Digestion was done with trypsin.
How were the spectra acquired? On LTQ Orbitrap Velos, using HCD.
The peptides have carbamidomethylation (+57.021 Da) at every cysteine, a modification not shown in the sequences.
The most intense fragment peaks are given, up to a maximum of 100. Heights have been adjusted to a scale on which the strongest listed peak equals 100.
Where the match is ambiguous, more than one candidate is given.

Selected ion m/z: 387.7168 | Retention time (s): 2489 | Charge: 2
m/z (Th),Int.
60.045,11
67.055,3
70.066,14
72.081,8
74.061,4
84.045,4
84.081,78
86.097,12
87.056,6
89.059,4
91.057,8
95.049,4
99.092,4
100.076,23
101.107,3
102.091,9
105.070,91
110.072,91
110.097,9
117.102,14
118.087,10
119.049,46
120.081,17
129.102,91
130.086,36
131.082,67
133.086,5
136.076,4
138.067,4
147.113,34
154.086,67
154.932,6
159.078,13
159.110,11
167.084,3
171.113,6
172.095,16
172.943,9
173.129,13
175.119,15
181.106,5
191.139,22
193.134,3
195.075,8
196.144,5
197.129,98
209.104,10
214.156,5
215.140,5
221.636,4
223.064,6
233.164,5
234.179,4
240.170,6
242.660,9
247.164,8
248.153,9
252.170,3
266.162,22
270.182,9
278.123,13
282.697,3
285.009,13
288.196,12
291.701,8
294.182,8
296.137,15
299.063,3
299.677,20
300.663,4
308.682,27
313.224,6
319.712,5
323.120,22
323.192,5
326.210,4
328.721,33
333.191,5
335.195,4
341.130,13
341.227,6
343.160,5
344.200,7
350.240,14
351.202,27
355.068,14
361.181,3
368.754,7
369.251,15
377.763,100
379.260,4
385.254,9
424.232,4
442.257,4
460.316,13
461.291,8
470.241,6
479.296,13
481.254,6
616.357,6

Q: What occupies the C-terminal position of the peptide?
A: Lysine (K).

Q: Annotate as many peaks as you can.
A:
mz,ion
147.11,y1 +K
294.18,y2 +F
351.20,y3 +G
479.30,y4 +K
616.36,y5 +H
308.68,y5^2
344.20,y6^2 +A
159.08,b2 +SA
296.14,b3 +H
424.23,b4 +K
481.25,b5 +G
129.10,y1-18
130.09,y1-17
333.19,y3-18
461.29,y4-18
278.12,b3-18
60.05,a1
131.08,a2
84.08,Imm-K-17
101.11,Imm-K
110.07,Imm-H
120.08,Imm-F

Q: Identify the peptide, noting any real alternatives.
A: SAHKGFK (confidence 99%)